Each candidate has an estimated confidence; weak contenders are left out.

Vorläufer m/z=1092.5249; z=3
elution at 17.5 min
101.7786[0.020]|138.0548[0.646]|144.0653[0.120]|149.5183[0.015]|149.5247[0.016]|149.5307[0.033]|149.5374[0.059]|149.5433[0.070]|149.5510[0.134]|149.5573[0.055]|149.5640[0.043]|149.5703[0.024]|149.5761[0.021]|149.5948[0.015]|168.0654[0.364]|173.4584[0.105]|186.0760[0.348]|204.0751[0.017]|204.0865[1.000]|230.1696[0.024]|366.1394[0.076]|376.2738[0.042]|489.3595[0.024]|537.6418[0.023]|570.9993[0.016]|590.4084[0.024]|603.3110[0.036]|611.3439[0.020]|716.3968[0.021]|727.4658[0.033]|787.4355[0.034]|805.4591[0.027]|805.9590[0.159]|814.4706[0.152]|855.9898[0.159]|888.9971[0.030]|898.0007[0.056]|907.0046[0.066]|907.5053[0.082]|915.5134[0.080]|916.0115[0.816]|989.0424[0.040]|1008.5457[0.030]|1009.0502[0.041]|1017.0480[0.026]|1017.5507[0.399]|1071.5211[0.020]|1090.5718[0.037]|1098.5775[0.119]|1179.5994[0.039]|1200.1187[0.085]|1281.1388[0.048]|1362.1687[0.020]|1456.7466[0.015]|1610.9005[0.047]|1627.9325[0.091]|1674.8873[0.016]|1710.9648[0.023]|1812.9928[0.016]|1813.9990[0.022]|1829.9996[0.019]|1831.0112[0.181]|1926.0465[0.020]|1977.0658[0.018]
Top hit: [TMT6plex]-NMQIAN[Glycan:HexNAc5Hex3Fuc1]HTLK[TMT6plex]
Match probability: 90%
Competing matches: none
Molecular formula: C129[13C]8H229N23[15N]2O63S | Calculated monoisotopic mass: 3274.5414 Da | Matched intensity: 72% | Species: Homo sapiens | Precursor neutral mass: 3274.553 Da | Order not fixed by the main ion series: N1-Q3
Peak identities:
376.2738: y1
489.3595: y2
590.4084: y3
727.4658: y4
603.3110: b3
716.3968: b4
787.4355: b5
138.0548: oxonium HexNAc fragment
144.0653: oxonium HexNAc fragment
168.0654: oxonium HexNAc-2H2O
186.0760: oxonium HexNAc-H2O
204.0865: oxonium HexNAc
366.1394: oxonium HexHexNAc
814.4706: Y0++
916.0115: Y1++
989.0424: Y1+Fuc++
1017.5507: Y2++
1090.5718: Y2+Fuc++
1098.5775: Y3++
1179.5994: Y4++
1627.9325: Y0
1831.0112: Y1
1977.0658: Y1+Fuc
230.1696: tag ion

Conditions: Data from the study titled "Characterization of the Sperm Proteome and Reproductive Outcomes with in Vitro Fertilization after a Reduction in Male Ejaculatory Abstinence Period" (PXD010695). Species: Homo sapiens. Recorded for this sample: material: sperm from semen; clinical group: normal. The sample was digested using trypsin. Fragmentation was carried out by HCD, with Orbitrap Fusion as the instrument.